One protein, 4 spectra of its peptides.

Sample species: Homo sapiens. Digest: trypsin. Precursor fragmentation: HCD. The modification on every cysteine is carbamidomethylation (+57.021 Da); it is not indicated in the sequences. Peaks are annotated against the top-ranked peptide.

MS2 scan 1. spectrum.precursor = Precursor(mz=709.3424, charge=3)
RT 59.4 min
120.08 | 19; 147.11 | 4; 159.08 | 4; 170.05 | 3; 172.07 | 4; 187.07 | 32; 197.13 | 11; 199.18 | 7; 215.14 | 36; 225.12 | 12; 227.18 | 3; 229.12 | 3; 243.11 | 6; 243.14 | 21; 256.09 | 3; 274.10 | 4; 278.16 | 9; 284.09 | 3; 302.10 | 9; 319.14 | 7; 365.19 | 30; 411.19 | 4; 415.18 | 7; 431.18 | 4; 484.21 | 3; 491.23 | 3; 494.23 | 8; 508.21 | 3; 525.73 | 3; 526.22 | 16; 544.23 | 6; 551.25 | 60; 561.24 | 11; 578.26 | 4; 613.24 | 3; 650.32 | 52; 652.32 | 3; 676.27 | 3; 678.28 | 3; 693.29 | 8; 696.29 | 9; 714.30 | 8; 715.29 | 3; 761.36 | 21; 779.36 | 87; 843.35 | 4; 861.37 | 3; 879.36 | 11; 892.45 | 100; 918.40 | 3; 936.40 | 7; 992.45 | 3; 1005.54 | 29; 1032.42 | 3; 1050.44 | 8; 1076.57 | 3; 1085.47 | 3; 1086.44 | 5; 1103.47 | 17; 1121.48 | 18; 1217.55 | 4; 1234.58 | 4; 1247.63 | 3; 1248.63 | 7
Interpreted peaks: y1 +K at 147.11, y2 +M at 278.16, y3 +S at 365.19, y4 +E at 494.23, y5 +G at 551.25, y6 +V at 650.32, y7 +E at 779.36, y8 +I at 892.45, y9 +L at 1005.54, y10 +A at 1076.57, y12 +GN at 1247.63, b2 +EL at 243.14, b5 +GED at 544.23, b9 at 936.40, b10 +N at 1050.44, b11 +A at 1121.48, b12 +L at 1234.58, y7-18 at 761.36, b2-18 at 225.12, b4-18 at 411.19, b5-18 at 526.22, b6-18 at 613.24, b7-18 at 714.30, b8-18 at 861.37, b9-18 at 918.40, b10-18 at 1032.42, b11-18 at 1103.47, b12-17 at 1217.55, a2 at 215.14, int(GE-28) at 159.08, int(GN) at 172.07, int(GE) at 187.07, int(LI-28) at 199.18, int(LI) at 227.18, int(EV) at 229.12, int(GNA) at 243.11, int(GES-18) at 256.09, int(GES) at 274.10, int(GED-18) at 284.09, int(GED) at 302.10, int(FGN) at 319.14, int(LGED) at 415.18, imm. F at 120.08
Best candidate: ELGEDSTFGNALIEVGESMK (99%)

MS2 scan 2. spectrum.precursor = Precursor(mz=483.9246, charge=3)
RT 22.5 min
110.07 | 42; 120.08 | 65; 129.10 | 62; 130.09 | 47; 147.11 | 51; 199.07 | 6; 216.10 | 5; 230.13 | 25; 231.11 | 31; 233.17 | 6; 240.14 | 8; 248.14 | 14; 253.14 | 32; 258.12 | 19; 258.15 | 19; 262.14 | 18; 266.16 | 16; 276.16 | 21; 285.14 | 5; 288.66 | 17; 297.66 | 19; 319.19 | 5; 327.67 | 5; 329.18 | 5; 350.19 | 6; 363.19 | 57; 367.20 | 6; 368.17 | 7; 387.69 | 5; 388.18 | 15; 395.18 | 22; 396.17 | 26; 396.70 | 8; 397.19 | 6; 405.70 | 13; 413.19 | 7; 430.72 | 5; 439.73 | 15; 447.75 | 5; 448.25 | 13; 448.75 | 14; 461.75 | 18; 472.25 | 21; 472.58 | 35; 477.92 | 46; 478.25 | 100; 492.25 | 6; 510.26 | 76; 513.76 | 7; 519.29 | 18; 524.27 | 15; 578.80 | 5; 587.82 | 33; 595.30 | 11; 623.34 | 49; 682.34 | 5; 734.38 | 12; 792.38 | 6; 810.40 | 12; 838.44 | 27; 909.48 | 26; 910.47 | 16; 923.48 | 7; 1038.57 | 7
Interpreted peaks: y1 +K at 147.11, y2 +E at 276.16, y3 +S at 363.19, y4 +F at 510.26, y5 +L at 623.34, y7 +SQ at 838.44, y8 +A at 909.48, y9(2+) +K at 519.29, y10(2+) +H at 587.82, b3 +QFH at 413.19, b6(2+) +KAS at 350.19, y1-18 at 129.10, y1-17 at 130.09, y2-18 at 258.15, y4-18 at 492.25, y6-17 at 734.38, y6-18(2+) at 367.20, b2-18 at 258.12, b3-18 at 395.18, b3-17 at 396.17, b4-17 at 524.27, b4-18(2+) at 262.14, b5-17 at 595.30, b5-18(2+) at 297.66, b6-17 at 682.34, b7-17 at 810.40, b7-17(2+) at 405.70, b8-17 at 923.48, b8-18(2+) at 461.75, b10-18(2+) at 578.80, a2 at 248.14, precursor-18(3+) at 477.92, precursor-17(3+) at 478.25, int(SQ) at 216.10, int(HK) at 266.16, int(FH) at 285.14, int(SQL) at 329.18, imm. H at 110.07, imm. F at 120.08
Best candidate: QFHKASQLFSEK (99%)

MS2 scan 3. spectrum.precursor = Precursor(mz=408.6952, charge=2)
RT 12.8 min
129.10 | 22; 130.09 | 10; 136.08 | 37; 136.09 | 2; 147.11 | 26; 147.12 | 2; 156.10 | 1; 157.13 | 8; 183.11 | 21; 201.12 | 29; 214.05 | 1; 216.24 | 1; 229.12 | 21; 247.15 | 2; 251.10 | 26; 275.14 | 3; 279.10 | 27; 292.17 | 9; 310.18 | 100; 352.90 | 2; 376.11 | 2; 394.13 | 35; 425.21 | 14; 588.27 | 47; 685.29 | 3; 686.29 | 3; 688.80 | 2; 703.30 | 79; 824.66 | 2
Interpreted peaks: y1 +K at 147.11, y2 +Y at 310.18, y3 +D at 425.21, y4 +Y at 588.27, y5 +D at 703.30, b2 +LD at 229.12, y1-18 at 129.10, y1-17 at 130.09, y2-18 at 292.17, y5-18 at 685.29, a2 at 201.12, int(DY-28) at 251.10, int(DY) at 279.10, int(DYD) at 394.13, imm. Y at 136.08
Best candidate: LDYDYK (99%)

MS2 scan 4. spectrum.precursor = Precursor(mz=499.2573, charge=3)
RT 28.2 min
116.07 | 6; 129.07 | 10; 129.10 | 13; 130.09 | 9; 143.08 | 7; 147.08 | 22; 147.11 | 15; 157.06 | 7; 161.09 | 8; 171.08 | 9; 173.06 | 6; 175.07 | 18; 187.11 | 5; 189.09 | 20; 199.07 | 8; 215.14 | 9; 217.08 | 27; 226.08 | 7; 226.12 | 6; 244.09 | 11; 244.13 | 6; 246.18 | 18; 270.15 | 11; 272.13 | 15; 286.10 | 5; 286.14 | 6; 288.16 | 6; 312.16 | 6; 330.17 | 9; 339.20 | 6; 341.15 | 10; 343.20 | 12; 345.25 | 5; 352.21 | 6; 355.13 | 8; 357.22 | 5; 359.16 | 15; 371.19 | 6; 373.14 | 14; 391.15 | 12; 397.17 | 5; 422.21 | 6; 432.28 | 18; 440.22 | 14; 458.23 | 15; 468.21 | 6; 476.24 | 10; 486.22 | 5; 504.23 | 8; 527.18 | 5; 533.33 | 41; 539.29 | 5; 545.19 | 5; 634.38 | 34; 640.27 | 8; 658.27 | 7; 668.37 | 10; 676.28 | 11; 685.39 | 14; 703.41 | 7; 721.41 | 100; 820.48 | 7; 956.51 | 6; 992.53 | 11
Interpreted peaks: y1 +K at 147.11, y2 +V at 246.18, y3 +V at 345.25, y4 +S at 432.28, y5 +T at 533.33, y6 +T at 634.38, y7 +S at 721.41, y8 +V at 820.48, y10 +N(deam)G at 992.53, b2 +SS at 175.07, b4 +SE at 391.15, b5 +L at 504.23, b7 +N(deam)G at 676.28, y1-18 at 129.10, y1-17 at 130.09, y7-18 at 703.41, y7-18(2+) at 352.21, b2-18 at 157.06, b3-18 at 244.09, b4-18 at 373.14, b5-18 at 486.22, b7-18 at 658.27, a2 at 147.08, a5 at 476.24, int(ST-28) at 161.09, int(ST-18) at 171.08, int(N(deam)G) at 173.06, int(VS) at 187.11, int(ST) at 189.09, int(SE-18) at 199.07, int(SE) at 217.08, int(GVS-18) at 226.12, int(GVS) at 244.13, int(VST-18) at 270.15, int(N(deam)GV) at 272.13, int(LN(deam)G) at 286.14, int(VST) at 288.16, int(SEL-18) at 312.16, int(SEL) at 330.17, int(N(deam)GVS) at 359.16
Best candidate: SSSELN(deam)GVSTTSVVK (99%)

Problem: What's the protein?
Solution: Endophilin-A3 (SH3GL3, Q99963).

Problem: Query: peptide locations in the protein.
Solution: QFHKASQLFSEK (9-20), ELGEDSTFGNALIEVGESMK (103-122), LDYDYK (166-171), SSSELNGVSTTSVVK (263-277).

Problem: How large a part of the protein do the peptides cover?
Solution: 53 of 347 amino acid residues (15%).